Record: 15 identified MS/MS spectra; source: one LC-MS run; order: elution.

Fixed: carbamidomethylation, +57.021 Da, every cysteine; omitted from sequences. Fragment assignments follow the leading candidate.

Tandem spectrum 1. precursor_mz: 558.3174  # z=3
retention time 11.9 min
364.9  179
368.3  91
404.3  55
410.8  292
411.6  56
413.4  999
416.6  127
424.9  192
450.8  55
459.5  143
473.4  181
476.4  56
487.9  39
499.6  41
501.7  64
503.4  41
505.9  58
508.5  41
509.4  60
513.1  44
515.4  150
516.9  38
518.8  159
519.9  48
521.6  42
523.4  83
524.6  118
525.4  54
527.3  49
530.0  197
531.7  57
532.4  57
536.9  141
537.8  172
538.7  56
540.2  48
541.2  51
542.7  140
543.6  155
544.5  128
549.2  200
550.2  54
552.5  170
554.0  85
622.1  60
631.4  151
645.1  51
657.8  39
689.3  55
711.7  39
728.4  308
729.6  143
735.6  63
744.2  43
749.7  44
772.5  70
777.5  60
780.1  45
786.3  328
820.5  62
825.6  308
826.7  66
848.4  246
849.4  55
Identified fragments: {"473.4": "y4", "631.4": "y6 +SA", "728.4": "y7 +P", "364.9": "y7^2", "825.6": "y8 +P", "413.4": "y8^2", "368.3": "b6^2", "848.4": "b7 +I", "424.9": "b7^2", "552.5": "parent-18^3", "729.6": "y7+i", "826.7": "y8+i", "849.4": "b7+i"}
Candidates:
1. AKFHHNIPPSALGKR (almost certain)
Monoisotopic mass: 1671.9321 Da
Error: -1.1 ppm
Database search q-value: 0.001

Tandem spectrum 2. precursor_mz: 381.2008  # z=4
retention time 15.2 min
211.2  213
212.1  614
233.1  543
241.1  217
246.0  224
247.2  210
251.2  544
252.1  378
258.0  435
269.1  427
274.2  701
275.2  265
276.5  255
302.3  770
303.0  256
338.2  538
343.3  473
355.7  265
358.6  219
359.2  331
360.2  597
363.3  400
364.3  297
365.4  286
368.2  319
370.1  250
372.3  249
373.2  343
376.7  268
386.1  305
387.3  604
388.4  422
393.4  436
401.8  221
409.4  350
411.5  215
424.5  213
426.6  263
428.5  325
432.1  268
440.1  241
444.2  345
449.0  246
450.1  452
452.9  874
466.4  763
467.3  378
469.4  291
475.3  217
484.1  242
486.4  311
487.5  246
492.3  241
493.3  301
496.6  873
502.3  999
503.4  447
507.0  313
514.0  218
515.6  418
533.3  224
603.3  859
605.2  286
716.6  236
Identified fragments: {"338.2": "y2 +YR", "466.4": "y3 +K", "603.3": "y4 +H", "716.6": "y5 +L", "409.4": "y6^2 +T", "452.9": "y7^2 +S", "496.6": "y8^2 +S", "368.2": "b4"}
Candidates:
1. VGPNYSSTLHKYR (almost certain)
Monoisotopic mass: 1520.7736 Da
Error: +0.3 ppm
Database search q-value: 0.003

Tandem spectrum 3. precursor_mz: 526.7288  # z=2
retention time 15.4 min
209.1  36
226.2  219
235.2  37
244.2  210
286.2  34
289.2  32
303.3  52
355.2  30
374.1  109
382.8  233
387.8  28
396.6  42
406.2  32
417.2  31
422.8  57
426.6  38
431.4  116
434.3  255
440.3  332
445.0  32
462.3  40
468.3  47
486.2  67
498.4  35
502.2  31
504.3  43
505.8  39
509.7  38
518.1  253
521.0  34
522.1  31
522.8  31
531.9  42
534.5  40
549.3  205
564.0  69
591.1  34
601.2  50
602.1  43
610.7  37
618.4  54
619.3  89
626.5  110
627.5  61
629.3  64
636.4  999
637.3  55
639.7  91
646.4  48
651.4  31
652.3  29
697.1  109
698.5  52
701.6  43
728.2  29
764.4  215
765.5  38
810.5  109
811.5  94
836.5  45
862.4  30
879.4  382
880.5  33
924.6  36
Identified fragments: {"303.3": "y2 +QR", "434.3": "y3 +M", "549.3": "y4 +D", "636.4": "y5 +S", "764.4": "y6 +K", "382.8": "y6^2", "879.4": "y7 +D", "440.3": "y7^2", "289.2": "b2 +[+42.0106]-MD", "504.3": "b4 +KS", "619.3": "b5 +D", "286.2": "y2-17", "618.4": "y5-18", "862.4": "y7-17", "486.2": "b4-18", "601.2": "b5-18", "431.4": "y7-18^2 or b7-17^2", "518.1": "parent-18^2", "637.3": "y5+i", "765.5": "y6+i", "880.5": "y7+i"}
Candidates:
1. [+42.0106]-MDKSDMQR (almost certain)
Monoisotopic mass: 1051.4427 Da
Error: +0.4 ppm
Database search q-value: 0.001

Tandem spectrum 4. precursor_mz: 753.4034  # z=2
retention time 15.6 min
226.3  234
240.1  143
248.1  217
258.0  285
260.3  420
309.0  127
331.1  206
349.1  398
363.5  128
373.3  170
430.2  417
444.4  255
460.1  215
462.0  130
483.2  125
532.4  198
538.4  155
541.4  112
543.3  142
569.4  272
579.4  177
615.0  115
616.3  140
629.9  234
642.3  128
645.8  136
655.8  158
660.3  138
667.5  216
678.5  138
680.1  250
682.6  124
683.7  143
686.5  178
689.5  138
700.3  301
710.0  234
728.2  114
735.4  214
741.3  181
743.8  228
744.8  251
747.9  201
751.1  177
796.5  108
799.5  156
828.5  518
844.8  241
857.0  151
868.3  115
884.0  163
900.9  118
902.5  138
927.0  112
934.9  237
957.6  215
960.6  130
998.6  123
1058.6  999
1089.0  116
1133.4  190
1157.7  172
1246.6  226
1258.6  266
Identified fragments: {"260.3": "y2 +LK", "373.3": "y3 +I", "444.4": "y4 +A", "700.3": "y6 +QQ", "828.5": "y7 +K", "957.6": "y8 +E", "1058.6": "y9 +T", "1157.7": "y10 +V", "579.4": "y10^2", "1258.6": "y11 +T", "629.9": "y11^2", "710.0": "y12^2 +C", "248.1": "b2 +SC", "349.1": "b3 +T", "678.5": "b6 +VTE", "1133.4": "b10", "1246.6": "b11 +I", "331.1": "b3-18", "430.2": "b4-18", "660.3": "b6-18"}
Candidates:
1. SCTVTEKQQAILK (almost certain)
Monoisotopic mass: 1504.7919 Da
Error: +0.2 ppm
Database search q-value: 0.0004

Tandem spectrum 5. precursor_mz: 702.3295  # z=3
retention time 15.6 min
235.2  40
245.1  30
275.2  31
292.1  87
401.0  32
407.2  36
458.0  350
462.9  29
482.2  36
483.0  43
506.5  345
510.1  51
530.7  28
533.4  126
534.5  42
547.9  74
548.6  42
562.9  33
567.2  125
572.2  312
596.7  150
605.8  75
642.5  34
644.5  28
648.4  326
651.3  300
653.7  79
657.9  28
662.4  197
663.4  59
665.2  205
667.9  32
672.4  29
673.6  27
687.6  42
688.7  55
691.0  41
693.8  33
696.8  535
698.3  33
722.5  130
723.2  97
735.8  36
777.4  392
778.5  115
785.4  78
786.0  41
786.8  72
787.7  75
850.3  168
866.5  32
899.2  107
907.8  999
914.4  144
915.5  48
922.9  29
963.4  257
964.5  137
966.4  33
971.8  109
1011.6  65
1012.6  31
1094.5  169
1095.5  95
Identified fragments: {"533.4": "y5", "662.4": "y6 +E", "777.4": "y7 +D", "914.4": "y8 +H", "458.0": "y8^2", "1011.6": "y9 +P", "506.5": "y9^2", "572.2": "y10^2 +M", "657.9": "y12^2 +GD", "735.8": "y13^2 +R", "785.4": "y14^2 +V", "850.3": "y15^2 +E", "567.2": "y15^3", "907.8": "y16^2 +D", "971.8": "y17^2 +K", "648.4": "y17^3", "292.1": "b2 +YK", "407.2": "b3 +D", "963.4": "b8", "1094.5": "b9 +M", "547.9": "b9^2", "596.7": "b10^2 +P", "665.2": "b11^2 +H", "722.5": "b12^2 +D", "786.8": "b13^2 +E", "245.1": "y2-17", "275.2": "b2-17", "534.5": "y5+i", "663.4": "y6+i", "778.5": "y7+i", "915.5": "y8+i", "964.5": "b8+i", "1012.6": "y9+i", "1095.5": "b9+i"}
Candidates:
1. YKDEVRGDMPHDEGTLSR (almost certain)
Monoisotopic mass: 2103.9644 Da
Error: +1.1 ppm
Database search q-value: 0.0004

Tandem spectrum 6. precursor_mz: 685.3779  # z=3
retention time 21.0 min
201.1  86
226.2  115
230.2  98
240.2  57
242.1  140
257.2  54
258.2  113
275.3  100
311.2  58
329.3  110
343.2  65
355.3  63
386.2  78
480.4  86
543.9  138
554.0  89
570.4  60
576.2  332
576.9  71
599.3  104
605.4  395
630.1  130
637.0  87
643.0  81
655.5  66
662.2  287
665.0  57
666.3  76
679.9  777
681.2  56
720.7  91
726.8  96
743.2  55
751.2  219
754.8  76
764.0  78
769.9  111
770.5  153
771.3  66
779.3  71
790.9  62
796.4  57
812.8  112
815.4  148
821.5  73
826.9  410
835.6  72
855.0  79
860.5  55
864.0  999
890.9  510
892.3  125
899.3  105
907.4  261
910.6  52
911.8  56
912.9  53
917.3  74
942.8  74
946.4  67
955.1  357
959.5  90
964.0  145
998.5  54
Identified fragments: {"275.3": "y2 +QK", "630.1": "y11^2", "751.2": "y13^2 +EL", "815.4": "y14^2 +K", "543.9": "y14^3", "864.0": "y15^2 +P", "576.2": "y15^3", "907.4": "y16^2 +S", "605.4": "y16^3", "964.0": "y17^2 +L", "242.1": "b3 +AGL", "329.3": "b4 +S", "796.4": "b8", "910.6": "b10 +GG", "720.7": "b14^2", "769.9": "b15^2 +V", "826.9": "b16^2 +I", "890.9": "b17^2 +Q", "257.2": "y2-18", "258.2": "y2-17", "311.2": "b4-18", "666.3": "b7-17", "835.6": "b9-18", "637.0": "b18^3 or y17-18^3"}
Candidates:
1. AGLSPKELGGVCNRVIQQK (almost certain)
Monoisotopic mass: 2053.1102 Da
Error: +0.8 ppm
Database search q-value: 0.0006

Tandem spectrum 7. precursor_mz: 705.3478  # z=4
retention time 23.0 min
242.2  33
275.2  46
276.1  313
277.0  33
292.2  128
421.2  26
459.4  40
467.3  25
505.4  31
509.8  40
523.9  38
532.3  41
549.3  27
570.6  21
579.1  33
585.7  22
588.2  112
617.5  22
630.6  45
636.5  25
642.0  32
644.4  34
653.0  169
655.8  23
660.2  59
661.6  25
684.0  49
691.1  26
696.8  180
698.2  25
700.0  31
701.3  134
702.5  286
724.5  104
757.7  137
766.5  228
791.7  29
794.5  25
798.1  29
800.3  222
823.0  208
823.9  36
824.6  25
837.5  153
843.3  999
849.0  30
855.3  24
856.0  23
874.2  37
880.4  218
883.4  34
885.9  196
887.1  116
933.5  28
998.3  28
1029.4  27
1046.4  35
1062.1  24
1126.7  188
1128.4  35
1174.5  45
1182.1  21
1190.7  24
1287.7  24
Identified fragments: {"276.1": "y2 +TR", "653.0": "y11^2", "702.5": "y12^2 +V", "766.5": "y13^2 +Q", "823.0": "y14^2 +L", "724.5": "y18^3", "800.3": "y20^3 +QV", "843.3": "y21^3 +E", "885.9": "y22^3 +Q", "292.2": "b2 +YQ", "421.2": "b3 +E", "549.3": "b4 +Q", "933.5": "b7 +VRE", "467.3": "b7^2", "1174.5": "b9 +LQ", "1287.7": "b10 +L", "1126.7": "y19-18^2", "588.2": "y10^2 or b9^2"}
Candidates:
1. YQEQVRELQLQVEEEQRNGADTR (almost certain)
Monoisotopic mass: 2817.3642 Da
Error: -0.7 ppm
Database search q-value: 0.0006

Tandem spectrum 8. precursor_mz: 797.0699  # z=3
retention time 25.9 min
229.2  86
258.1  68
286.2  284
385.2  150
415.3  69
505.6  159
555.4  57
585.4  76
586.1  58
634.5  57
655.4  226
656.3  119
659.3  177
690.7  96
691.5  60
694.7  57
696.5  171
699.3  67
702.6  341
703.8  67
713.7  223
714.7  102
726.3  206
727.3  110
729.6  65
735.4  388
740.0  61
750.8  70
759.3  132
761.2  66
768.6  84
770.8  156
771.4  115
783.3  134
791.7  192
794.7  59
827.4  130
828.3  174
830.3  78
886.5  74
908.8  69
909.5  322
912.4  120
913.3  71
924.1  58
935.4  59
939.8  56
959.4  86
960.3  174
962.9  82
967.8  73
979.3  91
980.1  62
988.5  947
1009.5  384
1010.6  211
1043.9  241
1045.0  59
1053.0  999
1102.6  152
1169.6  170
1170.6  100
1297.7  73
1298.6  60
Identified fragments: {"385.2": "y3 +PIR", "655.4": "y6 +GNV", "726.3": "y7 +A", "912.4": "y8 +W", "1009.5": "y9 +P", "1169.6": "y10 +C", "585.4": "y10^2", "1297.7": "y11 +K", "713.7": "y12^2 +K", "770.8": "y13^2 +D", "827.4": "y14^2 +I", "959.4": "y16^2 +TY", "988.5": "y17^2 +G", "659.3": "y17^3", "1053.0": "y18^2 +E", "735.4": "y19^3 +V", "286.2": "b3 +DAV", "415.3": "b4 +E", "690.7": "b12^2", "258.1": "a3", "656.3": "y6+i", "727.3": "y7+i", "913.3": "y8+i", "1010.6": "y9+i", "1170.6": "y10+i", "1298.6": "y11+i"}
Candidates:
1. DAVEGTYIDKKCPWAGNVPIR (almost certain)
Monoisotopic mass: 2388.1896 Da
Error: -0.7 ppm
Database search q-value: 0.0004

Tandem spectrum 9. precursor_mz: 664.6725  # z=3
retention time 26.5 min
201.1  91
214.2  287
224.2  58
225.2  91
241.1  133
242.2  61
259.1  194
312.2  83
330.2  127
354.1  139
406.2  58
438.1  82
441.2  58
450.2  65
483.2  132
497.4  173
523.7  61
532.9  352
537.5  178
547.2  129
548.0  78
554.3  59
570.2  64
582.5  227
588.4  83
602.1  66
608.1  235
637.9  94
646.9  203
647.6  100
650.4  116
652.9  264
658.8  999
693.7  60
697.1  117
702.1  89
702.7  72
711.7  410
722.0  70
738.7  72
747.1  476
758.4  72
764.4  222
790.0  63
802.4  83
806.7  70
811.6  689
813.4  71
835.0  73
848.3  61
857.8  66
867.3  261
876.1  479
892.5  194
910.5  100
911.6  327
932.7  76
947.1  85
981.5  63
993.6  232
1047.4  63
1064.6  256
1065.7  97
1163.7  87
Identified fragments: {"450.2": "y3 +KFR", "537.5": "y4 +S", "650.4": "y5 +L", "764.4": "y6 +N", "892.5": "y7 +Q", "993.6": "y8 +T", "497.4": "y8^2", "1064.6": "y9 +A", "532.9": "y9^2", "1163.7": "y10 +V", "582.5": "y10^2", "646.9": "y11^2 +E", "711.7": "y12^2 +E", "747.1": "y13^2 +A", "811.6": "y14^2 +E", "876.1": "y15^2 +E", "932.7": "y16^2 +I", "637.9": "y11-18^2", "224.2": "b2-18", "225.2": "b2-17", "354.1": "b3-17", "483.2": "b4-17", "554.3": "b5-17", "981.5": "b9-18", "214.2": "a2", "658.8": "parent-18^3", "1065.7": "y9+i"}
Candidates:
1. QIEEAEEVATQNLSKFR (almost certain)
Monoisotopic mass: 1990.9960 Da
Error: -0.2 ppm
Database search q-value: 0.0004

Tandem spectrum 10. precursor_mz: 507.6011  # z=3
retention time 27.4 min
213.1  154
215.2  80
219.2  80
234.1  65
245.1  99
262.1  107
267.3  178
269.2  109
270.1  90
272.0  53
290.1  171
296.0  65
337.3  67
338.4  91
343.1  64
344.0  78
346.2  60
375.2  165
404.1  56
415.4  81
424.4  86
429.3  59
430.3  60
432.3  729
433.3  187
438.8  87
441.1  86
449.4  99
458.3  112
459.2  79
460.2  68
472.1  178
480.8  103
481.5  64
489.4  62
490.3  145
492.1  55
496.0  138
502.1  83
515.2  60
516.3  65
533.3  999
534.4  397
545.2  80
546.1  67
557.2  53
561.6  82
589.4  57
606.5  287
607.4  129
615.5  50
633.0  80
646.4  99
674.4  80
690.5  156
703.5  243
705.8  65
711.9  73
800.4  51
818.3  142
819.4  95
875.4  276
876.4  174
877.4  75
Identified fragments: {"262.1": "y2 +SR", "375.2": "y3 +L", "432.3": "y4 +G", "533.3": "y5 +T", "267.3": "y5^2", "646.4": "y6 +L", "458.3": "y9^2 +PDG", "346.2": "b3 +CGK", "606.5": "b5 +LF", "875.4": "b8 +PDG", "545.2": "b10^2 +LT", "245.1": "y2-17", "516.3": "y5-17", "441.1": "b4-18", "589.4": "b5-17", "703.5": "y7 or b6", "818.3": "b7 or y8", "433.3": "y4+i", "534.4": "y5+i", "607.4": "b5+i", "876.4": "b8+i"}
Candidates:
1. CGKLFPDGLTGLSR (almost certain)
Monoisotopic mass: 1519.7817 Da
Error: -0.1 ppm
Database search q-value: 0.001

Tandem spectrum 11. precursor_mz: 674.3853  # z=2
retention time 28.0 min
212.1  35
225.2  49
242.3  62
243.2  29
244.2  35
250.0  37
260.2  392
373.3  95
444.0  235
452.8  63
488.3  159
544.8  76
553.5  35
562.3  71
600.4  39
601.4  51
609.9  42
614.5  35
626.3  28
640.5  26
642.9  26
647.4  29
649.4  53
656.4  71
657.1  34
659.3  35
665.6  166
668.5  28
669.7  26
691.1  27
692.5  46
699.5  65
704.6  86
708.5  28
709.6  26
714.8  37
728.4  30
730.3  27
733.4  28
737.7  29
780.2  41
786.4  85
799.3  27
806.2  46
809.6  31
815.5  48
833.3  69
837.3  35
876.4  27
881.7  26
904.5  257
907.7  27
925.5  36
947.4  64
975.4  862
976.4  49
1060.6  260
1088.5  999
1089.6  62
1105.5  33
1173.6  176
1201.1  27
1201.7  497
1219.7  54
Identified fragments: {"260.2": "y2 +LK", "373.3": "y3 +L", "699.5": "y7", "786.4": "y8 +S", "609.9": "y11^2 +LYR", "562.3": "b4", "649.4": "b5 +S", "904.5": "b8 +PSA", "975.4": "b9 +A", "488.3": "b9^2", "1088.5": "b10 +L", "1201.7": "b11 +L", "242.3": "y2-18", "925.5": "y9-17", "225.2": "b2-18", "728.4": "b6-18", "815.5": "b7-18", "444.0": "b8-18^2", "1060.6": "a10", "1173.6": "a11", "665.6": "parent-18^2", "976.4": "b9+i", "1089.6": "b10+i"}
Candidates:
1. [+42.0106]-SLYRSPSAALLK (almost certain)
Monoisotopic mass: 1346.7558 Da
Error: +0.2 ppm
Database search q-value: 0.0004

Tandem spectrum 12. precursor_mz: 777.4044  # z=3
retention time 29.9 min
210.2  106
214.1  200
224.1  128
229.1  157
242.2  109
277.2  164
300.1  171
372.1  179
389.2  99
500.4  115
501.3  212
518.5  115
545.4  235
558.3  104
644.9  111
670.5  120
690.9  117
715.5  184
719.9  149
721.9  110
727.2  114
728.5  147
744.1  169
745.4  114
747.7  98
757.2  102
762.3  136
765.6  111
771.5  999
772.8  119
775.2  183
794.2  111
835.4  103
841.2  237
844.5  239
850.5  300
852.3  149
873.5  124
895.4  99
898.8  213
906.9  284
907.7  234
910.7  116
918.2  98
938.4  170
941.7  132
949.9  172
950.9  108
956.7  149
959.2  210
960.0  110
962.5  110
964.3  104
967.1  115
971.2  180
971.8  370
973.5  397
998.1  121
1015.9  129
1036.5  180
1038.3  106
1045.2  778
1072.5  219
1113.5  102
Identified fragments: {"545.4": "y4", "715.5": "y6 +AV", "844.5": "y7 +E", "973.5": "y8 +E", "721.9": "y12^2", "850.5": "y14^2 +EQ", "971.8": "y16^2 +EI", "1045.2": "y17^2 +F", "242.2": "b2 +QL", "389.2": "b3 +F", "744.1": "b12^2", "224.1": "b2-18", "501.3": "b4-17", "670.5": "b11-18^2", "214.1": "a2", "771.5": "parent-18^3"}
Candidates:
1. QLFEIEQNQKVEEAVLQER (almost certain)
Monoisotopic mass: 2329.1914 Da
Error: -0.0 ppm
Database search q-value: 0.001

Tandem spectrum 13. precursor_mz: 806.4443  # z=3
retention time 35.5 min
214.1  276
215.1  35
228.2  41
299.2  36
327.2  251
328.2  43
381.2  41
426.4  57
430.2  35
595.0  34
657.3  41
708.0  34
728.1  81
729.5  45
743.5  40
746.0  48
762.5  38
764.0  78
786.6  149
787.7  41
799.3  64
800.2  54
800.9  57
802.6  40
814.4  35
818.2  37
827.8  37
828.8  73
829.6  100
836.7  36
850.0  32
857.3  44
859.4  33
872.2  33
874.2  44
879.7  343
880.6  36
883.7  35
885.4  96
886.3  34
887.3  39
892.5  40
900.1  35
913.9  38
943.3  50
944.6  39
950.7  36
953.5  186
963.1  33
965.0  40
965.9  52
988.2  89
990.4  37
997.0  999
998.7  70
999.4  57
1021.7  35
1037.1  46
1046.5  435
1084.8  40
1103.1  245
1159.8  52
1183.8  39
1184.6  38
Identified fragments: {"729.5": "y6", "786.6": "y7 +G", "885.4": "y8 +V", "998.7": "y9 +I", "1183.8": "y11 +GK", "879.7": "y17^2", "953.5": "y18^2 +F", "997.0": "y19^2 +S", "1046.5": "y20^2 +V", "1103.1": "y21^2 +L", "1159.8": "y22^2 +N", "214.1": "b2 +VN", "327.2": "b3 +L", "426.4": "b4 +V", "743.5": "b7-18", "299.2": "a3", "787.7": "y7+i", "886.3": "y8+i"}
Candidates:
1. VNLVSFTGSSEIGKIVGQQVQAR (almost certain)
Monoisotopic mass: 2416.3074 Da
Error: +1.5 ppm
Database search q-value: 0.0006

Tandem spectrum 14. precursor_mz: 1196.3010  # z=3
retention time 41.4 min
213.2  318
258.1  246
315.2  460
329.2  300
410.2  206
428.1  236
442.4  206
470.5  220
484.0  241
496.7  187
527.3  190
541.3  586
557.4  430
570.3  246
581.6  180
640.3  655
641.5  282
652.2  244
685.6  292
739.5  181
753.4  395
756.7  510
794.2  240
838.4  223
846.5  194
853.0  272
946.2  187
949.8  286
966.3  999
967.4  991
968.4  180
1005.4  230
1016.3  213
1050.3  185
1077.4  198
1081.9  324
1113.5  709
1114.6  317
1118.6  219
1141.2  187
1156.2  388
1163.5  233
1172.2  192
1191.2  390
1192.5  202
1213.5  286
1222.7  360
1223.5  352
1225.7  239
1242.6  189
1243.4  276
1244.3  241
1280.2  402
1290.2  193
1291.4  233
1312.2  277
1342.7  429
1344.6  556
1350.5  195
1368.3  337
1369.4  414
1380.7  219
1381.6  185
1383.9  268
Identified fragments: {"315.2": "y3 +PAK", "557.4": "y5 +NQ", "484.0": "y9^2", "1113.5": "y10 +F", "1342.7": "y12 +TQ", "949.8": "y18^2", "1290.2": "y24^2", "1368.3": "y26^2 +GV", "213.2": "b2 +LV", "541.3": "b6", "640.3": "b7 +V", "753.4": "b8 +L", "641.5": "b7+i", "1114.6": "y10+i"}
Candidates:
1. LVAGEAVLVGVNVDHDTLVQAGSTQFPLAQNQPAK (highly likely)
Monoisotopic mass: 3585.8791 Da
Error: +0.6 ppm
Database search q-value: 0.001

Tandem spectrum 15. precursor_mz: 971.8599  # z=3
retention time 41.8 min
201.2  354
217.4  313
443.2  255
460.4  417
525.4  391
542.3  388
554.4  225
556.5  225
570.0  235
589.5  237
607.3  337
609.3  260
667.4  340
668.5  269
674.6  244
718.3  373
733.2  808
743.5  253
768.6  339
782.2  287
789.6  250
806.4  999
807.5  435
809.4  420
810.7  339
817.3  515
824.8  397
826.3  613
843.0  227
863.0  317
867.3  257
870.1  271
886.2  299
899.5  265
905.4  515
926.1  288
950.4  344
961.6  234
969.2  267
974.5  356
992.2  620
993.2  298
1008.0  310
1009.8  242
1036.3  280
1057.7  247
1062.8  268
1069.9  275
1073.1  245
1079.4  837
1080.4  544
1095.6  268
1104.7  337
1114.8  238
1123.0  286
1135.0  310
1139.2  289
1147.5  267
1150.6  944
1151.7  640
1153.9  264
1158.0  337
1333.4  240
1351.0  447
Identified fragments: {"460.4": "y4", "607.3": "y5 +F", "806.4": "y7 +AQ", "905.4": "y8 +V", "1079.4": "y10 +SS", "1150.6": "y11 +A", "201.2": "b2 +TV", "542.3": "b5 +VNQ", "809.4": "b8 +PAV", "733.2": "b14^2", "826.3": "b16^2 +VS", "961.6": "b19^2 +LAS", "443.2": "y4-17", "807.5": "y7+i", "1080.4": "y10+i", "1151.7": "y11+i"}
Candidates:
1. TVVNQPAVKEVLGEVSLASSVAQFNQAK (almost certain)
Monoisotopic mass: 2912.5607 Da
Error: -1.0 ppm
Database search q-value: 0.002

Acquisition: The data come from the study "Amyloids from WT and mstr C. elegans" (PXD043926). The sample was taken from Caenorhabditis elegans. Experimental condition: strain: N2; genotype: wild type; material: whole worms; time: young adult; extract: amyloid enrichment (water-recovered, NaCl-precipitated insoluble fraction). Digest: trypsin. Instrument = Orbitrap Fusion Lumos; fragmentation = HCD. Low-resolution MS/MS; allow 0.5 m/z on fragment masses.